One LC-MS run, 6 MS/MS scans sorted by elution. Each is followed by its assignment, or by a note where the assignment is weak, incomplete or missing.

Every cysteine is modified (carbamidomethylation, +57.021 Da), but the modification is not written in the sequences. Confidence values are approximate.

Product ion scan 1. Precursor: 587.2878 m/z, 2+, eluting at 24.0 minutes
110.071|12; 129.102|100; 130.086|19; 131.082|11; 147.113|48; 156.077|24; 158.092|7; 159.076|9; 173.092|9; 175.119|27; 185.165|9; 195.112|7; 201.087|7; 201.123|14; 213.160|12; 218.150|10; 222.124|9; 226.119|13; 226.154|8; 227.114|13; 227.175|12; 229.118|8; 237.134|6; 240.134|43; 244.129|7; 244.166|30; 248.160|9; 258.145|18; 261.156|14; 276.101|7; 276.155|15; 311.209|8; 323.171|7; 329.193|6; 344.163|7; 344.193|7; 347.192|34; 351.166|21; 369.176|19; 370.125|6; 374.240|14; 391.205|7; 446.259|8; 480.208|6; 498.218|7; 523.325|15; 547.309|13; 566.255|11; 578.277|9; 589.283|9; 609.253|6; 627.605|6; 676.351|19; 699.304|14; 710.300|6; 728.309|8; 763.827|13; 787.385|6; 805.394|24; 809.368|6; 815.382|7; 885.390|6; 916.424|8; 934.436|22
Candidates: {"(-17.03)-QKEEETVAEK": "confident, 99%"}
Mods: cyclisation to pyroglutamate on the N-terminus | Protein's organism: Homo sapiens | Precursor neutral mass: 1172.561 Da
Ions assigned: 147.113 is y_1, 276.155 is y_2, 347.192 is y_3, 446.259 is y_4, 547.309 is y_5, 676.351 is y_6, 805.394 is y_7, 934.436 is y_8, 240.134 is b_2, 369.176 is b_3, 498.218 is b_4, 728.309 is b_6, 129.102 is y_1-H2O, 130.086 is y_1-NH3, 258.145 is y_2-H2O, 787.385 is y_7-H2O, 916.424 is y_8-H2O, 222.124 is b_2-H2O, 351.166 is b_3-H2O, 480.208 is b_4-H2O, 609.253 is b_5-H2O, 710.300 is b_6-H2O, 809.368 is b_7-H2O, 578.277 is precursor-H2O 2+, 173.092 is int. AE-CO, 201.087 is int. AE, 201.123 is int. TV

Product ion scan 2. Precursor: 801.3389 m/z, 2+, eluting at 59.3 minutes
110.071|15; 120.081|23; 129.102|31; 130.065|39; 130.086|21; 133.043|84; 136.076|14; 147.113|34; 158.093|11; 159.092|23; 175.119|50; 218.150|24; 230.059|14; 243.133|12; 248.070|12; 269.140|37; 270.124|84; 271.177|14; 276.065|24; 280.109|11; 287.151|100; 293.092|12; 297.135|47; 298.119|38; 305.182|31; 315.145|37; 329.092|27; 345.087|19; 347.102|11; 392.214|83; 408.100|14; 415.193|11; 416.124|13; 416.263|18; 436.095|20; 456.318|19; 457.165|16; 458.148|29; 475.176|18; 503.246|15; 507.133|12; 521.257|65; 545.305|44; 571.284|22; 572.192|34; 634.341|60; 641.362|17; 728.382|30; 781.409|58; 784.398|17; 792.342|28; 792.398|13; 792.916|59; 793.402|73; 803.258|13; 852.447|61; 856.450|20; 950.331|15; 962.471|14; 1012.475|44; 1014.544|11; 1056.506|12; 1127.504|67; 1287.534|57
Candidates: {"QWCN(+0.98)CAFLESSAK": "confident, 99%"}
Mods: deamidation on N4 | Protein's organism: Homo sapiens | Precursor neutral mass: 1600.663 Da
Ions assigned: 147.113 is y_1, 218.150 is y_2, 305.182 is y_3, 392.214 is y_4, 521.257 is y_5, 634.341 is y_6, 781.409 is y_7, 852.447 is y_8, 1012.475 is y_9, 1127.504 is y_10, 1287.534 is y_11, 315.145 is b_2, 475.176 is b_3, 129.102 is y_1-H2O, 130.086 is y_1-NH3, 503.246 is y_5-H2O, 297.135 is b_2-H2O, 298.119 is b_2-NH3, 457.165 is b_3-H2O, 458.148 is b_3-NH3, 572.192 is b_4-H2O, 803.258 is b_6-H2O, 950.331 is b_7-H2O, 287.151 is a_2, 792.342 is precursor-H2O 2+, 243.133 is int. LE, 248.070 is int. CN(+0.98)-CO, 276.065 is int. CN(+0.98), 347.102 is int. N(+0.98)CA, 436.095 is int. CN(+0.98)C, 507.133 is int. CN(+0.98)CA, 120.081 is Imm-F, 133.043 is Imm-C(cam), 159.092 is Imm-W

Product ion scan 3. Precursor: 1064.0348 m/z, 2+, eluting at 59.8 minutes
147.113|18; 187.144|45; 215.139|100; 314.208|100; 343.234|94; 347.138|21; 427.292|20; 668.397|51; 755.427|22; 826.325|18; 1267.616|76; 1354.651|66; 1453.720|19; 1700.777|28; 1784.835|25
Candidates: {"TLVLSCVSPDN(+0.98)ANSPEVPVK": "tentative, 50%", "TLVLSCVSPDNAN(+0.98)SPEVPVK": "tentative, 45%"}
Positional isomers that this scan does not fully resolve.
Protein's organism: Homo sapiens | Precursor neutral mass: 2126.055 Da
Ions assigned, taking the likeliest candidate: 147.113 is y_1, 343.234 is y_3, 668.397 is y_6, 755.427 is y_7, 1267.616 is y_12, 1354.651 is y_13, 1453.720 is y_14, 1700.777 is y_16, 215.139 is b_2, 314.208 is b_3, 427.292 is b_4, 1784.835 is b_17, 187.144 is a_2, 347.138 is int. SCV

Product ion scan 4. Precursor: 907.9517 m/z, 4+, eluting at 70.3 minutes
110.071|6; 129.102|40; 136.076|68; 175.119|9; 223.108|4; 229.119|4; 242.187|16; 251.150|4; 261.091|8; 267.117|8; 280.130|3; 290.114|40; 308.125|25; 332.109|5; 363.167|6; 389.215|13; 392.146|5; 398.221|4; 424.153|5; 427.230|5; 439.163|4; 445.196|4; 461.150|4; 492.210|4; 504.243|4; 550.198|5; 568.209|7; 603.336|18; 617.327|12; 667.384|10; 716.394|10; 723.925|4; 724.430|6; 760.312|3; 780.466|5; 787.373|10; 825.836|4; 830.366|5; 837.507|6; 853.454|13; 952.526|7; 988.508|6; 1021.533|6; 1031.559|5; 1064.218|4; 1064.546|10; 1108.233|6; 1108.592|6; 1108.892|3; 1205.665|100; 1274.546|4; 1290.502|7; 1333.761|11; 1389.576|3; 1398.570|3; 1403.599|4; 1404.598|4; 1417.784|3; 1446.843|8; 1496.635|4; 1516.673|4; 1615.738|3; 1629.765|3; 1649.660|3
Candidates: {"GSYMEVEDN(+0.98)RSQVETDDLILKPGVVHVIDVDR": "tentative, 60%", "GSYMEVEDNRSQ(+0.98)VETDDLILKPGVVHVIDVDR": "doubtful, 30%", "GSYMEVEDNRSQVETDDLILKPGVVHVIDVDR picked at isotope +1": "doubtful, 5%"}
Protein's organism: Homo sapiens | Precursor neutral mass: 3627.778 Da
Ions assigned, taking the likeliest candidate: 175.119 is y_1, 389.215 is y_3, 504.243 is y_4, 617.327 is y_5, 716.394 is y_6, 853.454 is y_7, 427.230 is y_7 2+, 952.526 is y_8, 1205.665 is y_11, 603.336 is y_11 2+, 1333.761 is y_12, 667.384 is y_12 2+, 1446.843 is y_13, 723.925 is y_13 2+, 780.466 is y_14 2+, 1064.218 is y_28 3+, 308.125 is b_3, 439.163 is b_4, 568.209 is b_5, 1496.635 is b_13, 290.114 is b_3-H2O, 550.198 is b_5-H2O, 280.130 is a_3, 229.119 is int. EV, 242.187 is int. LK, 261.091 is int. ME, 332.109 is int. TDD, 424.153 is int. YME, 445.196 is int. VETD, 461.150 is int. ETDD, 110.071 is Imm-H, 136.076 is Imm-Y, 724.430 is y_13 2+ isotope, 1064.546 is y_28 3+ isotope

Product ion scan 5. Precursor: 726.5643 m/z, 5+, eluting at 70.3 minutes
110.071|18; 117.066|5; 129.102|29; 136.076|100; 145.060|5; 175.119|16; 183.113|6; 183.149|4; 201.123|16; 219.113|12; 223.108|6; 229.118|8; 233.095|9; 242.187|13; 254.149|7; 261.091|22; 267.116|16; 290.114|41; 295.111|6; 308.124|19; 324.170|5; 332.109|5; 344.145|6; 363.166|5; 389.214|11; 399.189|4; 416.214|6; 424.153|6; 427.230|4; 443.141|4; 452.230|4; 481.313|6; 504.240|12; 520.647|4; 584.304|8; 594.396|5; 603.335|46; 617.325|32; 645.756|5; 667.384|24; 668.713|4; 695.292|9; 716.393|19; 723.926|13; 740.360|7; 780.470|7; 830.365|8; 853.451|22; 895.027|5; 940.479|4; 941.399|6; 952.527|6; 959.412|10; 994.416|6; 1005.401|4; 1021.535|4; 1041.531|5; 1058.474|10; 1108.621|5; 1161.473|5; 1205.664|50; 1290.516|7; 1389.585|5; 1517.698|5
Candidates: {"GSYMEVEDNRSQVETDDLILKPGVVHVIDVDR picked at isotope +1": "leaning, 80%", "GSYMEVEDN(+0.98)RSQVETDDLILKPGVVHVIDVDR": "doubtful, 5%"}
Protein's organism: Homo sapiens | Precursor neutral mass: 3627.785 Da (M+1 peak)
Ions assigned, taking the likeliest candidate: 175.119 is y_1, 389.214 is y_3, 504.240 is y_4, 617.325 is y_5, 716.393 is y_6, 853.451 is y_7, 427.230 is y_7 2+, 952.527 is y_8, 1108.621 is y_10, 1205.664 is y_11, 603.335 is y_11 2+, 667.384 is y_12 2+, 723.926 is y_13 2+, 780.470 is y_14 2+, 520.647 is y_14 3+, 668.713 is y_18 3+, 145.060 is b_2, 308.124 is b_3, 290.114 is b_3-H2O, 117.066 is a_2, 201.123 is int. EV-CO, 229.118 is int. EV, 233.095 is int. ME-CO, 242.187 is int. LK, 254.149 is int. PGV, 261.091 is int. ME, 267.116 is int. YM-CO, 295.111 is int. YM, 332.109 is int. TDD, 344.145 is int. VED, 424.153 is int. YME, 110.071 is Imm-H, 136.076 is Imm-Y

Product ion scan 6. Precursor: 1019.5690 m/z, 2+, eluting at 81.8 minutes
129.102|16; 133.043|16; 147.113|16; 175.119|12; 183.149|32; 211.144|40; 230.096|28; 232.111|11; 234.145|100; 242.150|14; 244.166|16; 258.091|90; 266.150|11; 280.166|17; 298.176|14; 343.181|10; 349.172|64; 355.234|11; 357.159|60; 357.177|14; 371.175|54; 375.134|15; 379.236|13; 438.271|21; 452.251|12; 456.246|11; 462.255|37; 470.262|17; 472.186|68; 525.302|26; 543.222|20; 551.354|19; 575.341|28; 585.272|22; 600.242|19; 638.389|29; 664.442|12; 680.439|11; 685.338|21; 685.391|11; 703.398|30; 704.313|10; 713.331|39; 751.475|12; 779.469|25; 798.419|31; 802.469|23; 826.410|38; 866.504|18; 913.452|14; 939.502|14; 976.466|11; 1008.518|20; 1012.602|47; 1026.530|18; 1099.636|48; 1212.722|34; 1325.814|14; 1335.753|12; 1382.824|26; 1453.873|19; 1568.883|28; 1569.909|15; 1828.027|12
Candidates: {"IPCVDAGLISPLVQLLN(+0.98)SK": "confident, 99%"}
Mods: deamidation on N17 | Protein's organism: Homo sapiens | Precursor neutral mass: 2037.123 Da
Ions assigned: 147.113 is y_1, 234.145 is y_2, 349.172 is y_3, 462.255 is y_4, 575.341 is y_5, 703.398 is y_6, 802.469 is y_7, 1012.602 is y_9, 1099.636 is y_10, 1212.722 is y_11, 1325.814 is y_12, 1382.824 is y_13, 1453.873 is y_14, 1568.883 is y_15, 211.144 is b_2, 371.175 is b_3, 585.272 is b_5, 713.331 is b_7, 826.410 is b_8, 939.502 is b_9, 1026.530 is b_10, 129.102 is y_1-H2O, 685.391 is y_6-H2O, 1008.518 is b_10-H2O, 183.149 is a_2, 343.181 is a_3, 685.338 is a_7, 798.419 is a_8, 230.096 is int. PC-CO, 242.150 is int. QL, 258.091 is int. PC, 280.166 is int. ISP-H2O, 298.176 is int. ISP, 355.234 is int. QLL, 357.159 is int. PCV, 357.177 is int. DAGL, 375.134 is int. CVD, 438.271 is int. PLVQ, 470.262 is int. QLLN(+0.98), 472.186 is int. PCVD, 543.222 is int. PCVDA, 551.354 is int. PLVQL, 600.242 is int. PCVDAG, 664.442 is int. PLVQLL, 133.043 is Imm-C(cam)

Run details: The sample material stems from Homo sapiens. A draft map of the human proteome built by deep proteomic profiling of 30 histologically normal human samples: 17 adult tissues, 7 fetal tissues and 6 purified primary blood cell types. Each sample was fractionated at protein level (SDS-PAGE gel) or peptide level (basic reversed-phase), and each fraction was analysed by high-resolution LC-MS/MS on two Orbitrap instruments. The sample: clinical group: histologically normal; time: adult; material: frontal cortex; extract: basic reversed-phase peptide fractionation; method: basic reversed-phase fractionation, LTQ Orbitrap Elite; fraction: 07. Digestion enzyme: trypsin. Peptide fragmentation: HCD.